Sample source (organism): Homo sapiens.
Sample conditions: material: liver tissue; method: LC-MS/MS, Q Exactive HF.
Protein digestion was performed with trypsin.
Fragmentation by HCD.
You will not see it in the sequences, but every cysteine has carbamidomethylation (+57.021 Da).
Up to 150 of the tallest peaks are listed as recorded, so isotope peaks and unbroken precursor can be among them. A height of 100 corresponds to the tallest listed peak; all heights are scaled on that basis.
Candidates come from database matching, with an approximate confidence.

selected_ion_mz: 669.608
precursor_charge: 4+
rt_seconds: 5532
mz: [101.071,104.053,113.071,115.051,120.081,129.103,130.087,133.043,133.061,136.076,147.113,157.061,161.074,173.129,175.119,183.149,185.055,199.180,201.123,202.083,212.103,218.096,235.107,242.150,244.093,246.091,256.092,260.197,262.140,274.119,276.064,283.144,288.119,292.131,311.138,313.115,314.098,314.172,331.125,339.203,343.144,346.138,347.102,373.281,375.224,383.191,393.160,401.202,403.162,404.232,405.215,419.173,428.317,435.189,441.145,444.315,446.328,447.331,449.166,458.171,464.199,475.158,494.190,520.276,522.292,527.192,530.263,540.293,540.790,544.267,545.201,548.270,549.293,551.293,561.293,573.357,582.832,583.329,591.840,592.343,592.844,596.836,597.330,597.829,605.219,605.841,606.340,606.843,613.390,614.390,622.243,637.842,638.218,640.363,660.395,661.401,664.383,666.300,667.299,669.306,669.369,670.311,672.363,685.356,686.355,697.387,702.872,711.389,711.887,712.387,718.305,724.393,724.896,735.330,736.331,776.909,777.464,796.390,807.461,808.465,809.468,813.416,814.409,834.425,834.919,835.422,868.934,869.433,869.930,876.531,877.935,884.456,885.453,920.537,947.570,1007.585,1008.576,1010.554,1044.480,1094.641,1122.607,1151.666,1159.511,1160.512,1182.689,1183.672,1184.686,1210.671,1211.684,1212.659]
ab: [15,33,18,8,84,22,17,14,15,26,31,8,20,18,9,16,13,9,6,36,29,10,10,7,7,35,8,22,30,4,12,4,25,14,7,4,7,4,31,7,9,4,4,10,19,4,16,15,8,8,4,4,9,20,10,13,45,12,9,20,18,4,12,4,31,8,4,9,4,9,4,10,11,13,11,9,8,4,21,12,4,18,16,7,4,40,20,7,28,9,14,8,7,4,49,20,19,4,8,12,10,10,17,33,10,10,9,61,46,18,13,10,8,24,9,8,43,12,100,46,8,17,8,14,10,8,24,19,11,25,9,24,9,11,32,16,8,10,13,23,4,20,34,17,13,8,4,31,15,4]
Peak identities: 147.113 y1 +K | 260.197 y2 +L | 373.281 y3 +L | 444.315 y4 +A | 573.357 y5 +E | 660.395 y6 +S | 807.461 y7 +F | 404.232 y7 2+ | 920.537 y8 +I | 1007.585 y9 +S | 1122.607 y10 +D | 544.267 b4 | 672.363 b5 +K | 1010.554 b8 +PIQ | 549.293 b9 2+ +S | 1210.671 b10 +L | 605.841 b10 2+ | 711.389 b12 2+ +PN | 776.909 b13 2+ +M | 834.425 b14 2+ +D | 877.935 b15 2+ +S | 129.103 y1-H2O | 130.087 y1-NH3 | 540.293 b9-H2O 2+ | 596.836 b10-H2O 2+ | 597.330 b10-NH3 2+ | 702.872 b12-NH3 2+ | 868.934 b15-H2O 2+ | 288.119 internal SEA | 314.172 internal EAL | 339.203 internal PIQ | 343.144 internal PNM | 401.202 internal SEAL | 435.189 internal FSEA | 458.171 internal PNMD | 545.201 internal PNMDS | 101.071 Q immonium | 104.053 M immonium | 120.081 F immonium | 133.043 C(cam) immonium | 540.790 b9-H2O 2+ isotope | 597.829 b10-NH3 2+ isotope | 606.340 b10 2+ isotope | 606.843 b10 2+ 2nd isotope | 661.401 y6 isotope | 711.887 b12 2+ isotope | 712.387 b12 2+ 2nd isotope | 808.465 y7 isotope | 809.468 y7 2nd isotope | 834.919 b14 2+ isotope | 835.422 b14 2+ 2nd isotope | 869.433 b15-H2O 2+ isotope | 869.930 b15-H2O 2+ 2nd isotope | 1211.684 b10 isotope
Likeliest peptide: RLCNKPIQSLPNMDSIFSEALLK via the M+1 peak [90%]
PTMs: only the fixed ones
Formula: C117H196N32O35S2
Share of listed intensity explained: 46%
Protein: Peroxisomal bifunctional enzyme (EHHADH, Q08426)
Location: 197-219
Observed mass: 2674.403 Da (M+1 peak)
Order taken from the database: R1-N4, P6-Q8, P11-N12
Looks chimeric with: SNEYQLIDCAQYFLDK/3 at m/z 669.64, with 202.083 b2 | 262.140 y2 | 331.125 b3 | 375.224 y3 | 494.190 b4 | 522.292 y4 | 622.243 b5 | 685.356 y5 | 735.330 b6 | 813.416 y6 | 884.456 y7 | 1044.480 y8 | 1159.511 y9